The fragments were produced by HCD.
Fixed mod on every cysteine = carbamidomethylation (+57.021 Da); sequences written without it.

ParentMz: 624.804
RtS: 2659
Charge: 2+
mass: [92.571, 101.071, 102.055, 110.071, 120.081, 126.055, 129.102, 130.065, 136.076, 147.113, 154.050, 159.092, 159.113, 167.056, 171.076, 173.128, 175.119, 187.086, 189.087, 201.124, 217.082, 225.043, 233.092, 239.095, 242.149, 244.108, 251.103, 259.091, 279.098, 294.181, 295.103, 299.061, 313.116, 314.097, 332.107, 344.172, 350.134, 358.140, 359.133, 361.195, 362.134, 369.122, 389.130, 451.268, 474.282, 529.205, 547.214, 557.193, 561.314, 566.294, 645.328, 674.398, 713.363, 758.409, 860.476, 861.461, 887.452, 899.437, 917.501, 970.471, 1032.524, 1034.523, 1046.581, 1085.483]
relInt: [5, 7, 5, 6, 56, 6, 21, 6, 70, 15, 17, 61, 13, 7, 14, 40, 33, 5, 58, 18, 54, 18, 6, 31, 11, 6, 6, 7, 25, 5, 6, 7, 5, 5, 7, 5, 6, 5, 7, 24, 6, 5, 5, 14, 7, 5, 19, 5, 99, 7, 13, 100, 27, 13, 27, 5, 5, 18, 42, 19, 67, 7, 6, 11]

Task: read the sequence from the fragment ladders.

A precursor at m/z 624.804 with charge 2+ means a neutral mass of 1247.593 Da.

y ladder, starting at 19.018 for water plus a proton, read from the C-terminus:
y1 175.119: +156.101 = R
y2 361.195: +186.076 = W
y3 474.282: +113.087 = L/I
y4 561.314: +87.032 = S
y5 674.398: +113.084 = L/I
y6 860.476: +186.078 = W
y7 917.501: +57.025 = G
y8 1032.524: +115.023 = D
Difference between MH+ and the last y ion: 216.08 = maybe D + T, or E + S; order not shown

b ions in order from the N-terminus, measured from a proton (1.007):
b2 217.082: +216.075 = maybe D + T, or E + S; order not shown
b3 332.107: +115.025 = D
b4 389.130: +57.023 = G

The steps fix [216.075 Da]DGWLSLWR, where a mass stands for residues that they leave open. Read L as L or I.

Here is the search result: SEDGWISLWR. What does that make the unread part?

216.075 Da is SE, whose residues add up to 216.075.
The peptide's calculated mass is 1247.593 Da.

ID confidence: high
Marked peaks:
102.055,imm(E)
159.092,imm(W)
173.128,internal IS-CO
175.119,y1
189.087,a2
201.124,internal IS
217.082,b2
244.108,internal GW
314.097,b3-H2O
332.107,b3
344.172,y2-NH3
359.133,internal DGW
361.195,y2
389.130,b4
474.282,y3
557.193,b5-H2O
561.314,y4
674.398,y5
860.476,y6
917.501,y7
1032.524,y8